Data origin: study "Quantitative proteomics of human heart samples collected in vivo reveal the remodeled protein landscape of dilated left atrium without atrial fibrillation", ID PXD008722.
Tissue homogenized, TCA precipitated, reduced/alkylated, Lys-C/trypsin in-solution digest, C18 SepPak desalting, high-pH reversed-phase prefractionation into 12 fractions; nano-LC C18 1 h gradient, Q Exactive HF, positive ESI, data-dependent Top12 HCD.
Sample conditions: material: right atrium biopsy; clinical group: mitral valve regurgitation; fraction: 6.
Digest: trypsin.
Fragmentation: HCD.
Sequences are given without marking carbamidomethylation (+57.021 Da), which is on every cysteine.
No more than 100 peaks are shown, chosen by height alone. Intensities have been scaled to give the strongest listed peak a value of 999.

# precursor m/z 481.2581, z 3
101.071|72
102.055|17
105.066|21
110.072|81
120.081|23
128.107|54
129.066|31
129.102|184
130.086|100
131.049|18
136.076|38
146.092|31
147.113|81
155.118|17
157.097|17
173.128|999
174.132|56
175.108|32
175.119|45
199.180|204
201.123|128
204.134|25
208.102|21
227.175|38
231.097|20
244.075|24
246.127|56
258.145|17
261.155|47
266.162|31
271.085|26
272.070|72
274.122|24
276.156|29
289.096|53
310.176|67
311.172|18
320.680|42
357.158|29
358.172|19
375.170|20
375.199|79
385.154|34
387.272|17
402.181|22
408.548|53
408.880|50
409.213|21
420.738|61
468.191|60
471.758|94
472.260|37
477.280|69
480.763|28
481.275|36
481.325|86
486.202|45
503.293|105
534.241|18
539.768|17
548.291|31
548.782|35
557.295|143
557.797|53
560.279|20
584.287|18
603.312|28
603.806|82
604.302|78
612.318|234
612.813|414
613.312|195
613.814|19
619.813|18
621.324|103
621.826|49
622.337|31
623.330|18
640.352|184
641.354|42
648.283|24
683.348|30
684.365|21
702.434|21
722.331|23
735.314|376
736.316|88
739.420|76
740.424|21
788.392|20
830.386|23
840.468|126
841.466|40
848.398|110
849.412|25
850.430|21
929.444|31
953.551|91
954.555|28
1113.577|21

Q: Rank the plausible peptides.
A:
- SIQCLTVHKNGGK, probability 99%

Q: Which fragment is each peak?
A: y1 (147.11), y2 (204.13), y3 (261.16), y4 (375.20), y5 (503.29), y6 (640.35), y6++ (320.68), y7 (739.42), y8 (840.47), y8++ (420.74), y9 (953.55), y9++ (477.28), y10 (1113.58), y10++ (557.30), y11++ (621.32), b2 (201.12), b11++ (619.81), y1-H2O (129.10), y1-NH3 (130.09), y4-NH3 (358.17), y6-NH3 (623.33), y10-H2O++ (548.29), y10-NH3++ (548.78), y11-H2O++ (612.32), y11-NH3++ (612.81), b3-H2O (311.17), b5-H2O (584.29), a2 (173.13), internal CL-CO (246.13), internal HK (266.16), internal CL (274.12), internal QC (289.10), internal CLT-H2O (357.16), internal CLT (375.17), internal IQC (402.18), immonium Q (101.07), immonium H (110.07), a2 iso1 (174.13), y10++ iso1 (557.80), y11-NH3++ iso1 (613.31), y11-NH3++ iso2 (613.81), y11++ iso1 (621.83), y6 iso1 (641.35), y7 iso1 (740.42), y8 iso1 (841.47), y9 iso1 (954.56)

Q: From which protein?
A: WD repeat-containing protein 1 (WDR1, O75083), residues 322 to 334.

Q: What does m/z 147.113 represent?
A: m/z 147.113 is labelled y1, which refers to the last residue (K), charge 1+.

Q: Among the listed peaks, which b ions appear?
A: b2 and b11.